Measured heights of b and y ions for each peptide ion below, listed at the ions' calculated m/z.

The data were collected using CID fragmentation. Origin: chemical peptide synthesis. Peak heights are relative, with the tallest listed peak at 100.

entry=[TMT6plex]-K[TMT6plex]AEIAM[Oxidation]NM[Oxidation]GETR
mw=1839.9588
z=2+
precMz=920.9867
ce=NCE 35
1666.854 10 (b(11))
1565.807 35 (b(10))
1254.545 35 (y(11))
1232.707 10 (b(7))
1183.508 10 (y(10))
1118.664 10 (b(6))
1054.466 35 (y(9))
971.629 30 (b(5))
941.382 15 (y(8))
900.592 45 (b(4))
870.344 10 (y(7))
833.931 25 (b(11)^2)
787.508 100 (b(3))
783.407 10 (b(10)^2)
723.309 10 (y(6))
718.886 5 (b(9)^2)
690.375 5 (b(8)^2)
658.465 25 (b(2))
587.428 75 (b(1))
559.836 10 (b(6)^2)
462.231 35 (y(4))
276.167 35 (y(2))

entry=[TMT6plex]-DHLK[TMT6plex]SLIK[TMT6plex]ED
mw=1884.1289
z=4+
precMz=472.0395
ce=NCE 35
933.545 4 (y(6))
846.513 4 (y(5))
733.429 32 (y(4))
702.447 6 (y(8)^2)
645.905 16 (y(7)^2)
633.403 4 (b(7)^2)
620.345 52 (y(3))
584.704 10 (b(9)^3)
576.861 34 (b(6)^2)
541.690 100 (b(8)^3)
520.319 10 (b(5)^2)
514.320 2 (y(9)^3)
482.256 18 (b(2))
476.803 6 (b(4)^2)
423.760 8 (y(5)^2)
422.604 46 (b(7)^3)
384.910 40 (b(6)^3)
347.215 46 (b(5)^3)
345.197 4 (b(1))
318.204 48 (b(4)^3)
298.174 8 (b(3)^2)
263.087 2 (y(2))
241.632 6 (b(2)^2)

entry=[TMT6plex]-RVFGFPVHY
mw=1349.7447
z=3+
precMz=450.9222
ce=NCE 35
585.343 19 (b(8)^2)
516.813 100 (b(7)^2)
467.279 13 (b(6)^2)
418.753 4 (b(5)^2)
319.140 5 (y(2))
182.081 2 (y(1))

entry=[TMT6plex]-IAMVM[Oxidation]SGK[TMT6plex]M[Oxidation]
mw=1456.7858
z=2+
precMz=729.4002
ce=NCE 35
1115.546 41 (y(8))
1044.509 14 (y(7))
935.489 4 (b(7))
913.468 16 (y(6))
878.468 8 (b(6))
814.400 23 (y(5))
791.436 15 (b(5))
667.365 23 (y(4))
646.877 100 (b(8)^2)
644.400 46 (b(4))
580.333 15 (y(3))
558.277 3 (y(8)^2)
545.332 44 (b(3))
523.311 5 (y(2))
457.238 1 (y(6)^2)
414.291 27 (b(2))
407.704 1 (y(5)^2)
343.254 48 (b(1))

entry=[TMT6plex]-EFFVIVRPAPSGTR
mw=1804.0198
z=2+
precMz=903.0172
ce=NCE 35
1630.915 9 (b(13))
1472.846 1 (b(11))
1446.822 2 (y(13))
1299.753 1 (y(12))
1288.761 4 (b(9))
1152.685 2 (y(11))
1120.672 20 (b(7))
1053.616 3 (y(10))
964.570 18 (b(6))
940.532 3 (y(9))
865.502 26 (b(5))
841.464 8 (y(8))
815.961 14 (b(13)^2)
765.438 3 (b(12)^2)
752.418 35 (b(4))
736.927 2 (b(11)^2)
723.914 100 (y(13)^2)
693.411 4 (b(10)^2)
685.363 47 (y(7))
653.350 27 (b(3))
650.380 5 (y(12)^2)
644.884 2 (b(9)^2)
588.310 2 (y(6))
576.846 2 (y(11)^2)
560.839 2 (b(7)^2)
527.312 1 (y(10)^2)
517.273 6 (y(5))
506.281 16 (b(2))
359.213 15 (b(1))
343.185 1 (y(7)^2)
333.188 1 (y(3))

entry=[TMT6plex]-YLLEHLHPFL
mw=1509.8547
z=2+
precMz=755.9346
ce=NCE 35
1135.646 78 (b(7))
1118.636 3 (y(9))
1005.552 2 (y(8))
998.587 83 (b(6))
892.468 2 (y(7))
885.503 38 (b(5))
763.425 5 (y(6))
748.444 20 (b(4))
690.387 51 (b(9)^2)
626.366 6 (y(5))
619.402 12 (b(3))
616.853 12 (b(8)^2)
568.327 100 (b(7)^2)
559.821 6 (y(9)^2)
513.282 7 (y(4))
506.318 7 (b(2))
499.797 21 (b(6)^2)
443.255 33 (b(5)^2)
393.234 4 (b(1))
382.216 2 (y(6)^2)
376.223 31 (y(3))
279.170 4 (y(2))

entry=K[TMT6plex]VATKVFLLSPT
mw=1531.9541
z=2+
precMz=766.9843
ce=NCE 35
1316.850 7 (b(10))
1229.818 5 (b(9))
1175.703 2 (y(11))
1116.734 3 (b(8))
1076.635 12 (y(10))
1005.598 10 (y(9))
1003.650 4 (b(7))
904.550 4 (y(8))
856.582 2 (b(6))
757.513 21 (b(5))
707.455 63 (b(11)^2)
677.387 1 (y(6))
658.929 100 (b(10)^2)
629.418 3 (b(4))
615.413 45 (b(9)^2)
558.871 20 (b(8)^2)
528.371 12 (b(3))
503.303 1 (y(9)^2)
502.329 12 (b(7)^2)
457.334 8 (b(2))
428.795 4 (b(6)^2)
304.150 1 (y(3))

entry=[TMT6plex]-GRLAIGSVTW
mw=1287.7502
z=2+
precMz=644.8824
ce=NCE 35
1084.668 13 (b(9))
1002.573 1 (y(9))
983.620 34 (b(8))
884.552 13 (b(7))
846.472 1 (y(8))
797.519 5 (b(6))
740.498 13 (b(5))
733.388 1 (y(7))
662.351 1 (y(6))
627.414 18 (b(4))
556.377 2 (b(3))
549.267 2 (y(5))
542.837 100 (b(9)^2)
501.790 5 (y(9)^2)
492.245 48 (y(4))
443.293 30 (b(2))
442.779 1 (b(7)^2)
399.263 4 (b(6)^2)
370.753 5 (b(5)^2)
306.145 24 (y(2))
287.192 1 (b(1))
205.097 9 (y(1))

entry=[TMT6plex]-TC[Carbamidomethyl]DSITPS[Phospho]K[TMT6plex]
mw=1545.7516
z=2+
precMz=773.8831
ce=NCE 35
1171.490 7 (b(8))
1056.518 1 (y(7))
1004.492 1 (b(7))
941.491 10 (y(6))
907.439 21 (b(6))
806.392 7 (b(5))
741.375 100 (y(4))
693.307 15 (b(4))
640.327 11 (y(3))
606.275 25 (b(3))
543.274 6 (y(2))
528.762 1 (y(7)^2)
491.249 3 (b(2))
471.249 1 (y(6)^2)
376.276 24 (y(1))
371.191 1 (y(4)^2)
331.218 4 (b(1))

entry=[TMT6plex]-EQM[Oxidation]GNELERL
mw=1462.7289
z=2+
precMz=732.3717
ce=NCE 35
934.414 25 (b(6))
691.328 50 (b(4))
666.824 100 (b(9)^2)
634.307 25 (b(3))
530.330 50 (y(4))
359.213 25 (b(1))

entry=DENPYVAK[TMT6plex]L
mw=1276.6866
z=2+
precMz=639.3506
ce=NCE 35
1033.624 3 (y(7))
919.581 39 (y(6))
822.529 5 (y(5))
789.341 15 (b(7))
718.304 39 (b(6))
659.465 14 (y(4))
619.236 8 (b(5))
581.837 3 (y(8)^2)
573.803 100 (b(8)^2)
560.397 87 (y(3))
517.316 70 (y(7)^2)
489.360 31 (y(2))
460.294 32 (y(6)^2)
456.173 3 (b(4))
411.768 4 (y(5)^2)
359.120 10 (b(3))
245.077 7 (b(2))

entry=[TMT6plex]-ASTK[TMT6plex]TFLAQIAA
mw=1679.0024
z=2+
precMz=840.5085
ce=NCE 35
1406.841 1 (b(9))
1379.810 1 (y(11))
1278.782 3 (b(8))
1207.745 3 (b(7))
1094.661 1 (b(6))
947.593 1 (b(5))
795.985 39 (b(11)^2)
760.466 48 (b(10)^2)
703.924 100 (b(9)^2)
690.408 12 (y(11)^2)
639.895 12 (b(8)^2)
604.376 12 (b(7)^2)
547.834 5 (b(6)^2)
301.207 1 (b(1))

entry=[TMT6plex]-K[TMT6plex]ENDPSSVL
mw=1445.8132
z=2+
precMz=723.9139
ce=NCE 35
945.541 22 (b(4))
830.514 1 (b(3))
716.471 2 (b(2))
658.367 26 (b(8)^2)
608.832 20 (b(7)^2)
587.428 2 (b(1))
565.316 6 (b(6)^2)
521.800 1 (b(5)^2)
502.287 7 (y(5))
473.274 100 (b(4)^2)